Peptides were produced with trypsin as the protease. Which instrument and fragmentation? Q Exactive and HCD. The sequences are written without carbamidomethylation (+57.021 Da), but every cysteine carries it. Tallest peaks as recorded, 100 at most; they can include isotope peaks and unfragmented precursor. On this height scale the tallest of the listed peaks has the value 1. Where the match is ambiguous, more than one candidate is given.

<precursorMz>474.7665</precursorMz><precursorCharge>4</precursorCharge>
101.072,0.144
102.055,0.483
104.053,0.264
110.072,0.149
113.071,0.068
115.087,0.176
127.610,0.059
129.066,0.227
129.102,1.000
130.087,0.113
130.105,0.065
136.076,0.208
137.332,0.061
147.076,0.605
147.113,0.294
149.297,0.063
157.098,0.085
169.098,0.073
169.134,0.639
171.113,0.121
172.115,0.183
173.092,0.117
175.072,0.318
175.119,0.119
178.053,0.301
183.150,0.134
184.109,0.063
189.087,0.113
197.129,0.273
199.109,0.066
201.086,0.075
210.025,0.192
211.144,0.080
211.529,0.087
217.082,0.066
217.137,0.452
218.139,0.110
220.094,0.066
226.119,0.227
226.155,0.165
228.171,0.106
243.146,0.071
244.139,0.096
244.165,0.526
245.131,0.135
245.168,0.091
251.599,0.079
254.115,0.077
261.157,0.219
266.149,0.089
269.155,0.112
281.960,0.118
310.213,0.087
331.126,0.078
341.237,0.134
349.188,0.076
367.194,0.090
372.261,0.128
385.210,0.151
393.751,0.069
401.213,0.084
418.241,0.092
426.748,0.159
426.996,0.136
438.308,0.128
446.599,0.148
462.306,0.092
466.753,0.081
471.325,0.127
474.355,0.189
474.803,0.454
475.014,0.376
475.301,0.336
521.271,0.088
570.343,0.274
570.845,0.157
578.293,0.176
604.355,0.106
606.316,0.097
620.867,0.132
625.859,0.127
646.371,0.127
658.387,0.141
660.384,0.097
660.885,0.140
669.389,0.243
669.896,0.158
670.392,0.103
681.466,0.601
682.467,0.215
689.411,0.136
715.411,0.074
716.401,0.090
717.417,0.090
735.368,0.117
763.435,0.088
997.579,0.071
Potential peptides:
* SSPVSTPTSENKPIVKPK (0.99)
Mods: none
Formula: C83H142N22O28
Share of listed intensity explained: 42%
Backbone bonds with an ion: 11 of 17
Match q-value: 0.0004
Ion assignments:
102.055 → immonium E
129.102 → y_1-H2O
130.087 → y_1-NH3
130.105 → y_1-H2O 13C
147.076 → a_2
147.113 → y_1
175.072 → b_2
226.155 → y_2-H2O
244.165 → y_2
245.168 → y_2 13C
254.115 → b_3-H2O
310.213 → int. PIV
331.126 → int. SEN
341.237 → y_6^2+
372.261 → y_3
385.210 → int. PVST
438.308 → int. KPIV
446.599 → y_12^3+
462.306 → y_8^2+
471.325 → y_4
570.343 → y_10^2+
570.845 → y_10^2+ 13C
620.867 → y_11^2+
660.384 → y_12-H2O^2+
660.885 → y_12-NH3^2+
669.389 → y_12^2+
669.896 → y_12^2+ 13C
670.392 → y_12^2+ 13C2
681.466 → y_6
682.467 → y_6 13C
763.435 → y_14^2+